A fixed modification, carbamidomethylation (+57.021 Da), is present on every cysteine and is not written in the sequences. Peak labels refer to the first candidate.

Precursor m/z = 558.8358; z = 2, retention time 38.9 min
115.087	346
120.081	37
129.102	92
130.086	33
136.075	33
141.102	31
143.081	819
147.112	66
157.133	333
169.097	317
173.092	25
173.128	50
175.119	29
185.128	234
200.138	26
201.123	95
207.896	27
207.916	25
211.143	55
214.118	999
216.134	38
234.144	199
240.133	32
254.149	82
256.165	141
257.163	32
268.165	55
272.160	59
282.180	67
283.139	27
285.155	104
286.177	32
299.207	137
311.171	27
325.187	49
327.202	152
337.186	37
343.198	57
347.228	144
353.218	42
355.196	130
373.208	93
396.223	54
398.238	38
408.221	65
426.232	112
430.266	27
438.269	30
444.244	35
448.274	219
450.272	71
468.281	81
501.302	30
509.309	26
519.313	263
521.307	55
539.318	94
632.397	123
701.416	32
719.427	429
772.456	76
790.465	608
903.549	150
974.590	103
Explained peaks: y1+ +K 147.112, y2+ +S 234.144, y3+ +L 347.228, y4+ +T 448.274, y5+ +A 519.313, y6+ +I 632.397, y7+ +S 719.427, y8+ +A 790.465, y9+ +L 903.549, y10+ +A 974.590, b2+ +AA 143.081, b3+ +A 214.118, b4+ +L 327.202, b5+ +A 398.238, y1-H2O+ 129.102, y1-NH3+ 130.086, y2-H2O+ 216.134, y4-H2O+ 430.266, y5-H2O+ 501.302, y7-H2O+ 701.416, y8-H2O+ 772.456, a2+ 115.087, a4+ 299.207, internal AL-CO 157.133, internal AT 173.092, internal SI-CO 173.128, internal AL 185.128, internal SI 201.123, internal LAS-H2O 254.149, internal AAL 256.165, internal IAT-H2O 268.165, internal LAS 272.160, internal IAT 286.177, internal ALAS 343.198, internal SIAT 373.208
Candidate peptides:
- AAALASIATLSK | 0.99
Monoisotopic mass: 1115.6550 Da
Intensity explained: 78%
Bond coverage: 10 of 11
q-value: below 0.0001
Stretches of unproven order: none

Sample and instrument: Cleaved with trypsin. These are HCD spectra acquired on Q Exactive.